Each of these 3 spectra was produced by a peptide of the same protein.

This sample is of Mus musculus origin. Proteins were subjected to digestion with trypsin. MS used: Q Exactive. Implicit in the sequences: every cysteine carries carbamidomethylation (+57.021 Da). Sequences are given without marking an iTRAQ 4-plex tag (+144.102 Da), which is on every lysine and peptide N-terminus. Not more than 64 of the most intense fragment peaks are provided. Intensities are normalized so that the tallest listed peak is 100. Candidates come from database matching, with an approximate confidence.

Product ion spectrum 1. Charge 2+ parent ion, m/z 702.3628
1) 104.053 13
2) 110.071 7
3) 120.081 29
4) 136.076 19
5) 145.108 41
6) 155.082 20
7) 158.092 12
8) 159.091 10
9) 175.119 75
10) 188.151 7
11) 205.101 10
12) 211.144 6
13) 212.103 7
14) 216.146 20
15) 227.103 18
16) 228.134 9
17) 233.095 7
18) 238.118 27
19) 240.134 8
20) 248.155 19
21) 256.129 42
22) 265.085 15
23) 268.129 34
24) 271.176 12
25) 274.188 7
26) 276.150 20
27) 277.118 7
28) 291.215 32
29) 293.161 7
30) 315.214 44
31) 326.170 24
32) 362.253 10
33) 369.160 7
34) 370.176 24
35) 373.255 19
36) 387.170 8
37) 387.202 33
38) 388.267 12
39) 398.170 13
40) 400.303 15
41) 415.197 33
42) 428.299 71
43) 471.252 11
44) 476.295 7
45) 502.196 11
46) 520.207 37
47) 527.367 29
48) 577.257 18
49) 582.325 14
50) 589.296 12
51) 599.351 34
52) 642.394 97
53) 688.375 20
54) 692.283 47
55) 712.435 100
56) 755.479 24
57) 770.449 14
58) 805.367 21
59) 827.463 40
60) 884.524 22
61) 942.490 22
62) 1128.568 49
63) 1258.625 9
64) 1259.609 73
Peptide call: MWDDLPEVVR
Confidence in the match: 0.90
Peaks accounted for: 104.053 (immonium M) | 145.108 (intact tag) | 158.092 (y(1)-17) | 159.091 (immonium W) | 175.119 (y(1)) | 248.155 (a(1)) | 274.188 (y(2)) | 276.150 (b(1)) | 326.170 (int DLP) | 373.255 (y(3)) | 577.257 (b(3)) | 582.325 (y(5)-17) | 599.351 (y(5)) | 692.283 (b(4)) | 712.435 (y(6)) | 805.367 (b(5)) | 827.463 (y(7)) | 942.490 (y(8)) | 1128.568 (y(9))

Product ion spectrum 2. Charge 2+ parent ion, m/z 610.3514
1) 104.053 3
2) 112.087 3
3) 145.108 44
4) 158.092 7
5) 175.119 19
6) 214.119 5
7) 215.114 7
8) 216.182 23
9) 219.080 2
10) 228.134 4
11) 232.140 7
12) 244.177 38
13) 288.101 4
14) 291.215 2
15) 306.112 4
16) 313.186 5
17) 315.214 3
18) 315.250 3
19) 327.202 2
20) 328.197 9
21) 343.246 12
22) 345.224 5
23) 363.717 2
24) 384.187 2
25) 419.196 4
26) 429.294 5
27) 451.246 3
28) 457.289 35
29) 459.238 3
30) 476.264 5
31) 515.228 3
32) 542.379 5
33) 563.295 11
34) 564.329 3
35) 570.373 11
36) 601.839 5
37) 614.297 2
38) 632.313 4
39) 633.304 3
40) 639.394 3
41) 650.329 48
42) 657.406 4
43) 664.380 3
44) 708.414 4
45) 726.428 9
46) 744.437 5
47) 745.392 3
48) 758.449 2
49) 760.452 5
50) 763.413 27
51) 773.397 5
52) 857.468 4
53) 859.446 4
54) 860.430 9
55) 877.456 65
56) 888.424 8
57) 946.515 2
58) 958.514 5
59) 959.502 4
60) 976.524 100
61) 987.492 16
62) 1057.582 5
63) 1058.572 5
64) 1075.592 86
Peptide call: VVNISSMLGR
Confidence in the match: 0.99
Peaks accounted for: 104.053 (immonium M) | 112.087 (immonium R-17) | 145.108 (intact tag) | 158.092 (y(1)-17) | 175.119 (y(1)) | 214.119 (int VN) | 215.114 (y(2)-17) | 216.182 (a(1)) | 219.080 (int SM) | 228.134 (int NI) | 232.140 (y(2)) | 244.177 (b(1)) | 288.101 (int SSM-18) | 306.112 (int SSM) | 315.250 (a(2)) | 327.202 (int VNI) | 328.197 (y(3)-17) | 343.246 (b(2)) | 345.224 (y(3)) | 419.196 (int ISSM) | 429.294 (a(3)) | 457.289 (b(3)) | 459.238 (y(4)-17) | 476.264 (y(4)) | 542.379 (a(4)) | 563.295 (y(5)) | 570.373 (b(4)) | 601.839 (precursor-17^2+) | 632.313 (y(6)-18) | 633.304 (y(6)-17) | 639.394 (b(5)-18) | 650.329 (y(6)) | 657.406 (b(5)) | 726.428 (b(6)-18) | 744.437 (b(6)) | 763.413 (y(7)) | 857.468 (b(7)-18) | 859.446 (y(8)-18) | 860.430 (y(8)-17) | 877.456 (y(8)) | 958.514 (y(9)-18) | 959.502 (y(9)-17) | 976.524 (y(9))

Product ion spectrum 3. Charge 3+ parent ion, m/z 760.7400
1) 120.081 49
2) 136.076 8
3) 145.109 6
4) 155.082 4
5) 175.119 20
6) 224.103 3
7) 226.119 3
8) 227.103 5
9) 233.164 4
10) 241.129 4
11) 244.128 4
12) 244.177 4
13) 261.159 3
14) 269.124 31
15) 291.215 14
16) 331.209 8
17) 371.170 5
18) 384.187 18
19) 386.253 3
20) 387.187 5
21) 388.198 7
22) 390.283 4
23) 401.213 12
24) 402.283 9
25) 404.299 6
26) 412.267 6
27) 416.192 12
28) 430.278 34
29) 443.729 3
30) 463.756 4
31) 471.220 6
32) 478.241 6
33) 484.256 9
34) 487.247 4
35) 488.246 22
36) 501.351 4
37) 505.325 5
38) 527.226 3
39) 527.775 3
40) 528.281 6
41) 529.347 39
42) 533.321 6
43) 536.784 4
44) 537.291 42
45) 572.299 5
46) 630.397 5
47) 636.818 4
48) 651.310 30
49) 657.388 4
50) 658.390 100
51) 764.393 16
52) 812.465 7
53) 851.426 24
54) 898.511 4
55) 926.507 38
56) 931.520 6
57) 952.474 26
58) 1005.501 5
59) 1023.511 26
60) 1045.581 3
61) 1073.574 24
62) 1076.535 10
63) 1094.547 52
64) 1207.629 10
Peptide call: VSVVEPGNFIAATSLYSPER
Confidence in the match: 0.99
Peaks accounted for: 120.081 (immonium F) | 136.076 (immonium Y) | 145.109 (intact tag) | 155.082 (int PG) | 175.119 (y(1)) | 226.119 (int AAT-18) | 227.103 (int EP) | 233.164 (int FI-28) | 244.128 (int AAT) | 244.177 (b(1)) | 261.159 (int FI) | 269.124 (int PGN) | 331.209 (b(2)) | 384.187 (y(3)-17) | 401.213 (y(3)) | 402.283 (a(3)) | 412.267 (b(3)-18) | 416.192 (int PGNF) | 430.278 (b(3)) | 471.220 (y(4)-17) | 488.246 (y(4)) | 501.351 (a(4)) | 529.347 (b(4)) | 630.397 (a(5)) | 651.310 (y(5)) | 658.390 (b(5)) | 764.393 (y(6)) | 812.465 (b(7)) | 851.426 (y(7)) | 898.511 (a(8)) | 926.507 (b(8)) | 952.474 (y(8)) | 1005.501 (y(9)-18) | 1023.511 (y(9)) | 1045.581 (a(9)) | 1073.574 (b(9)) | 1076.535 (y(10)-18) | 1094.547 (y(10)) | 1207.629 (y(11))

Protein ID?
D-beta-hydroxybutyrate dehydrogenase, mitochondrial (Bdh1, Q80XN0).

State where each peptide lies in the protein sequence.
VVNISSMLGR (190-199), VSVVEPGNFIAATSLYSPER (233-252), MWDDLPEVVR (260-269).

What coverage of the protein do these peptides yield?
40 of its 343 residues (12%).